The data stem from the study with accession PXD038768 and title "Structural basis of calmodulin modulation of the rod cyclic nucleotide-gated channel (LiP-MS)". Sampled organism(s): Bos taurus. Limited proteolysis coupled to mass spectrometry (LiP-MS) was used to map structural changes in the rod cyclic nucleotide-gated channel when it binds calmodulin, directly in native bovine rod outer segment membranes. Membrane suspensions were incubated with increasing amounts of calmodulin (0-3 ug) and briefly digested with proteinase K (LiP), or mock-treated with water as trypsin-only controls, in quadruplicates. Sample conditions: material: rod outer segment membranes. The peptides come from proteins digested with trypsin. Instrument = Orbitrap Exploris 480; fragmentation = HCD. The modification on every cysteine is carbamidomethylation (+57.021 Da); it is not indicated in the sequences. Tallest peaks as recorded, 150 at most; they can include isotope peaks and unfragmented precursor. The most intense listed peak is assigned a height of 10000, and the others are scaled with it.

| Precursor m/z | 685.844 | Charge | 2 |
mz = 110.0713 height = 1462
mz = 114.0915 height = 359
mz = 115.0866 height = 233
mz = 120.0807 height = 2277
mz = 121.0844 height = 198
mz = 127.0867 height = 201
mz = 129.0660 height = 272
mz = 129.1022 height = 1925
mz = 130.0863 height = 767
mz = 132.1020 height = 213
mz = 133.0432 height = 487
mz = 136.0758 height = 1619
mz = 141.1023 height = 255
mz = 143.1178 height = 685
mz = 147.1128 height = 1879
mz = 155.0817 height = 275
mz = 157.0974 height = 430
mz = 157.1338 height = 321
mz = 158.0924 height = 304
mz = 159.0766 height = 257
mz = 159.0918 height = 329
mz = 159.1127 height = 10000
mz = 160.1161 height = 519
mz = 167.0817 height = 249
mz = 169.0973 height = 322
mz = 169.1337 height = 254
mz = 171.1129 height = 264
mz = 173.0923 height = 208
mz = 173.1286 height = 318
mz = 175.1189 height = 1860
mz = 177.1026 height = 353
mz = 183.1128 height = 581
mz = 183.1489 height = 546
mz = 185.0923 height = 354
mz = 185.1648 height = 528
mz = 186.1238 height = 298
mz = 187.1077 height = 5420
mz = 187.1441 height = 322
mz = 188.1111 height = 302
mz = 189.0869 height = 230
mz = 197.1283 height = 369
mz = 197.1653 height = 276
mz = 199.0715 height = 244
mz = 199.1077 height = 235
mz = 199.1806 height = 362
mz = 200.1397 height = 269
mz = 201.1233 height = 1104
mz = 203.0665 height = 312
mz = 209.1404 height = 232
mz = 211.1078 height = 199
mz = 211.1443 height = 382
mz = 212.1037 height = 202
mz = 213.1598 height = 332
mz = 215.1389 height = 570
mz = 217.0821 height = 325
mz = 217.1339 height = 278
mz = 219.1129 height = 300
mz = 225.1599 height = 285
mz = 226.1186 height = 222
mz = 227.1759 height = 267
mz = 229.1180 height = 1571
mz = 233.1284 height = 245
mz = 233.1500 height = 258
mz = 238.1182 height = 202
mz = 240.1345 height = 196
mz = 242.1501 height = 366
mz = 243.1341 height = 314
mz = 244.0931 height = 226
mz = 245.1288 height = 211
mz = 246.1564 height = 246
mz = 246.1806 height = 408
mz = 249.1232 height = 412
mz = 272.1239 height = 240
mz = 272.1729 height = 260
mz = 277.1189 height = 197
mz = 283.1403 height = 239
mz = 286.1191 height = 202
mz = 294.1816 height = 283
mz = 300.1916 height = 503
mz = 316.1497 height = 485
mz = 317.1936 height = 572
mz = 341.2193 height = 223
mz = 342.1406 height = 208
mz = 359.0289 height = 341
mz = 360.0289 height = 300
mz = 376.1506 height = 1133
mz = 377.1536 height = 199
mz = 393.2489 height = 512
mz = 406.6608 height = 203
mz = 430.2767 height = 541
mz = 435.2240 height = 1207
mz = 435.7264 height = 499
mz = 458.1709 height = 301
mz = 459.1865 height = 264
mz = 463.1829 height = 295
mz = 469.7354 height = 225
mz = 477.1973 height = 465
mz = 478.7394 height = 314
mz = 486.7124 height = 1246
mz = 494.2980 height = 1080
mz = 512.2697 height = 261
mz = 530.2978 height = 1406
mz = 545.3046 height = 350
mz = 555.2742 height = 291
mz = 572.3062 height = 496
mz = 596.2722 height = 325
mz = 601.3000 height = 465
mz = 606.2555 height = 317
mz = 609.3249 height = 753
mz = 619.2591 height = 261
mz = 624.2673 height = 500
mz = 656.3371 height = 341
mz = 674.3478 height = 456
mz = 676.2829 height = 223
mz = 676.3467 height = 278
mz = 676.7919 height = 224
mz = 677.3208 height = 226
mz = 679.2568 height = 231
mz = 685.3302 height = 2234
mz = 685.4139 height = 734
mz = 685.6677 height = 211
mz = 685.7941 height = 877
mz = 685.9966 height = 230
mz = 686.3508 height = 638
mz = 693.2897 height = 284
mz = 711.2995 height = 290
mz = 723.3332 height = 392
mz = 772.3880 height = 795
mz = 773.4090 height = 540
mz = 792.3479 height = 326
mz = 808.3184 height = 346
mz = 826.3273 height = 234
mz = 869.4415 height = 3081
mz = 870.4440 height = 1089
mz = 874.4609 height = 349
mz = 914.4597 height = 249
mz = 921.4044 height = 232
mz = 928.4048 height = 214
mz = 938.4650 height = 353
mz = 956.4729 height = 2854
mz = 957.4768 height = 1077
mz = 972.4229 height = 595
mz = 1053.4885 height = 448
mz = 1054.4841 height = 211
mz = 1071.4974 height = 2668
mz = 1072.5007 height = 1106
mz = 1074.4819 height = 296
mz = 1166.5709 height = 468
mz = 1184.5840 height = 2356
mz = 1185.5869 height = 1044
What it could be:
  SVLDSPYDTFVK | 99%
Modifications: none
Molecular formula: C63H95N13O21
Monoisotopic mass: 1369.6765 Da
Intensity explained: 60%
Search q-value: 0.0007
Species: Bos taurus
Measured neutral mass: 1369.673 Da
Termini: one end was not made by the enzyme
Peak annotations: 159.1127 (a2), 187.1077 (b2), 869.4415 (y7), 956.4729 (y8), 1071.4974 (y9), 1184.5840 (y10), 120.0807 (immonium F), 129.1022 (y1-H2O), 147.1128 (y1), 136.0758 (immonium Y), 229.1180 (int(LD)), 435.2240 (y7++), 376.1506 (int(PYD)), 1072.5007 (y9 isotope), 201.1233 (int(LD-CO)), 870.4440 (y7 isotope), 494.2980 (y4), 957.4768 (y8 isotope), 1185.5869 (y10 isotope), 772.3880 (y6), 130.0863 (y1-NH3), 609.3249 (y5), 185.1648 (int(VL-CO)), 160.1161 (a2 isotope), 393.2489 (y3), 300.1916 (b3), 624.2673 (int(PYDTF)), 435.7264 (y7++ isotope), 316.1497 (int(LDS)), 1166.5709 (y10-H2O), 477.1973 (int(PYDT)), 1053.4885 (y9-H2O), 157.0974 (int(SP-CO)), 249.1232 (int(TF)), 246.1806 (y2), 723.3332 (int(PYDTFV)), 185.0923 (int(SP)), 938.4650 (y8-H2O), 213.1598 (int(VL)), 217.0821 (int(DT)), 169.0973 (b2-H2O), 478.7394 (y8++), 203.0665 (int(DS)), 188.1111 (b2 isotope), 463.1829 (int(DSPY)), 167.0817 (int(SP-H2O)), 199.0715 (int(DT-H2O)), 189.0869 (int(DT-CO)), 469.7354 (y8-H2O++), 1054.4841 (y9-H2O isotope), 377.1536 (int(PYD) isotope), 121.0844 (immonium F isotope)